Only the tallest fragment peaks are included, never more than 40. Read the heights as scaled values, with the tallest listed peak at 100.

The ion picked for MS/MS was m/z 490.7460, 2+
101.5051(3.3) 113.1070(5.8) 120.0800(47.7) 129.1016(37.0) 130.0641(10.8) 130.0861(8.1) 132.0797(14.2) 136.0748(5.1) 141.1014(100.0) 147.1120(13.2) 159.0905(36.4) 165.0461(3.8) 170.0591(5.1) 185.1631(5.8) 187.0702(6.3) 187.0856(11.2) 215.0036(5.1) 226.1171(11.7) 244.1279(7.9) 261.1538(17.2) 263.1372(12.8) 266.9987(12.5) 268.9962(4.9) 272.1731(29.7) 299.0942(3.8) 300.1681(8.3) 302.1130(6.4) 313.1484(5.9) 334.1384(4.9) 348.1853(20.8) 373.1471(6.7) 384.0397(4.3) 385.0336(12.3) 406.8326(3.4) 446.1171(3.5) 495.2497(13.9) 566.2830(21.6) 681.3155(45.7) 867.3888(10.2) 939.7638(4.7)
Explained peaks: 147.11 -> y1 +K | 261.15 -> y2 +N | 348.19 -> y3 +S | 495.25 -> y4 +F | 566.28 -> y5 +A | 681.32 -> y6 +D | 867.39 -> y7 +W | 300.17 -> b2 +IW | 129.10 -> y1-H2O | 130.09 -> y1-NH3 | 244.13 -> y2-NH3 | 272.17 -> a2 | 187.07 -> DA internal | 302.11 -> WD internal | 334.14 -> DAF internal | 373.15 -> WDA internal | 120.08 -> Imm-F | 159.09 -> Imm-W
Hits:
1. IWDAFSNK - secure
Calculated monoisotopic mass: 979.4763 Da
Mass error: +1.1 ppm
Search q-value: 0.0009
Source protein: rRNA-processing protein (DASC09_052620, A0AAV5QTN2)
Order taken from the database: none

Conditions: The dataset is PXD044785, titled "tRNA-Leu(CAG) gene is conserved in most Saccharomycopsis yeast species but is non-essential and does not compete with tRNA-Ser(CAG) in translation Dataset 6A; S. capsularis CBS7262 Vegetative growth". Taxonomy: Saccharomycopsis capsularis. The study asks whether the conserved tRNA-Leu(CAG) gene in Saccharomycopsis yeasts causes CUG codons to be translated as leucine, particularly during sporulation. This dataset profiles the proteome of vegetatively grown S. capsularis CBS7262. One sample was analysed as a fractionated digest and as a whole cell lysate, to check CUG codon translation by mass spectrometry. Conditions of this sample: strain: CBS7262; material: cells; time: vegetative growth, 3 days; medium: YPD agar. The protein sample was treated with trypsin for digestion. Source instrument: Q Exactive. The software merged each recognised isotope cluster into one peak at charge 1.